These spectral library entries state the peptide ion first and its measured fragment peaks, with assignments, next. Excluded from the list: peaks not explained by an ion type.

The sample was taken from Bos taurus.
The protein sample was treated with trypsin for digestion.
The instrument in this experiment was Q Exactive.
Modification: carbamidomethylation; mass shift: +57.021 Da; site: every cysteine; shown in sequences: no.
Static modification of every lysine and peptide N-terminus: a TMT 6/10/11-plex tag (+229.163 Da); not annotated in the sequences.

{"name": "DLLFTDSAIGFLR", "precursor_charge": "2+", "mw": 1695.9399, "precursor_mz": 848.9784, "ions": [[112.087,6,"immonium R-NH3"],[120.081,74,"immonium F"],[158.092,11,"y1-NH3"],[175.119,48,"y1"],[205.096,6,"internal-GF"],[230.170,100,"intact tag"],[271.176,13,"y2-NH3"],[345.196,55,"b1"],[430.288,17,"a2"],[458.282,31,"b2"],[475.267,6,"y4-NH3"],[492.296,7,"y4"],[543.364,5,"a3"],[571.365,33,"b3"],[718.435,13,"b4"],[763.445,49,"y7"],[819.482,6,"b5"],[878.475,5,"y8"],[934.506,20,"b6"],[979.519,11,"y9"],[1021.544,7,"b7"],[1074.555,5,"b8-H2O"],[1092.585,16,"b8"],[1126.586,17,"y10"],[1239.677,11,"y11"],[1352.752,14,"y12"]]}
Reliability: 0.99

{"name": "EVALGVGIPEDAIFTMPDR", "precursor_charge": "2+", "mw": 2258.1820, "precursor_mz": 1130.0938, "ions": [[112.087,6,"immonium R-NH3"],[120.081,18,"immonium F"],[158.092,6,"y1-NH3"],[175.118,52,"y1"],[199.107,6,"internal-PE-CO"],[213.086,8,"internal-PD"],[227.102,9,"internal-PE"],[230.169,100,"intact tag"],[331.216,27,"a1"],[342.128,13,"internal-PED"],[359.211,61,"b1"],[370.171,16,"y3-NH3"],[387.197,15,"y3"],[413.164,15,"internal-PEDA"],[430.285,16,"a2"],[458.279,40,"b2"],[501.319,7,"a3"],[518.236,6,"y4"],[526.251,6,"internal-PEDAI"],[529.317,58,"b3"],[614.409,5,"a4"],[619.284,5,"y5"],[642.399,28,"b4"],[699.422,36,"b5"],[766.353,6,"y6"],[798.489,20,"b6"],[855.510,34,"b7"],[940.593,5,"a8"],[950.471,39,"y8"],[968.595,27,"b8"],[1065.495,6,"y9"],[1291.595,31,"y11"],[1309.706,6,"b11"],[1461.699,16,"y13"],[1617.783,13,"y15"]]}
Reliability: 0.90